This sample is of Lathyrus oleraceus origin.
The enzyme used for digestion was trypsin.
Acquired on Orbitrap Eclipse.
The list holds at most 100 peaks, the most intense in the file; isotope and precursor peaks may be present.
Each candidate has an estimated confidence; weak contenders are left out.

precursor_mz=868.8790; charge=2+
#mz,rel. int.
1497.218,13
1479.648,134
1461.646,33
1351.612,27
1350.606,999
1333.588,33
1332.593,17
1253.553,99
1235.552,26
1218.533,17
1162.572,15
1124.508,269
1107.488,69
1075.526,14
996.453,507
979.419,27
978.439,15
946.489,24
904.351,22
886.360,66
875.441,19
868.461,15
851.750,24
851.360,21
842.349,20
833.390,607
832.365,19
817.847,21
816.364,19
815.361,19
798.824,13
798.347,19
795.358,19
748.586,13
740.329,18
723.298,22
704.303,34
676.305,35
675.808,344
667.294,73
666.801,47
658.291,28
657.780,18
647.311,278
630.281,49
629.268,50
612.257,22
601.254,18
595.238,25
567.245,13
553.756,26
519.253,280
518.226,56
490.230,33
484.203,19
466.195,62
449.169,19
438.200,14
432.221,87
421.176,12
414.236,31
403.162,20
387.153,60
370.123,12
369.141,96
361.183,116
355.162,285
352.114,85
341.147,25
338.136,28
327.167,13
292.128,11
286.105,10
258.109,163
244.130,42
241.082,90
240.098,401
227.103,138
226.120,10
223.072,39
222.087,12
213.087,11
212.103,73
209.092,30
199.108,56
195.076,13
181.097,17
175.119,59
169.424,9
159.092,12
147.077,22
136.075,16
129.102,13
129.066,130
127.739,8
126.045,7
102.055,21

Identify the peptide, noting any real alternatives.
EQEPEQYWQSAGER [0.99]

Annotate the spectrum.
1350.61 is y11, 833.39 is y7, 996.45 is y8, 240.10 is b2-H2O, 675.81 is y11(2+), 355.16 is QEP internal, 519.25 is y5, 647.31 is y6, 1124.51 is y9, 258.11 is b2, 227.10 is EP internal, 1479.65 is y12, 129.07 is AG internal, 361.18 is y3, 1253.55 is y10, 369.14 is b3-H2O, 241.08 is b2-NH3, 432.22 is y4, 667.29 is y11-NH3(2+), 1107.49 is y9-NH3, 886.36 is b7-H2O, 466.20 is b4-H2O, 387.15 is b3, 175.12 is y1, 199.11 is EP-CO internal, 518.23 is PEQY internal, 630.28 is y6-NH3, 666.80 is y11-H2O(2+), 676.31 is y11(2+) 13C, 704.30 is PEQYW internal, 1333.59 is y11-NH3, 1461.65 is y12-H2O, 209.09 is EP-H2O internal, 979.42 is y8-NH3, 1351.61 is y11 13C, 1235.55 is y10-H2O, 553.76 is y9-H2O(2+), 595.24 is b5-H2O, 723.30 is b6-H2O, 102.06 is a1, 795.36 is y13-H2O(2+), 816.36 is y7-NH3, 484.20 is b4, 832.37 is PEQYWQ internal, 740.33 is y12(2+), 1332.59 is y11-H2O, 136.08 is imm. Y, 978.44 is y8-H2O, 159.09 is imm. W, 370.12 is b3-NH3, 292.13 is QY internal

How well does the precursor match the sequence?
The computed m/z is 868.8792; the error is therefore -0.2 ppm.

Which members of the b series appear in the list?
b2, b3 and b4.

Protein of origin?
Transmembrane protein (KIW84_020051, A0A9D5B7C0, Pisum sativum), residues 63 to 76.

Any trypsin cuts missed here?
None.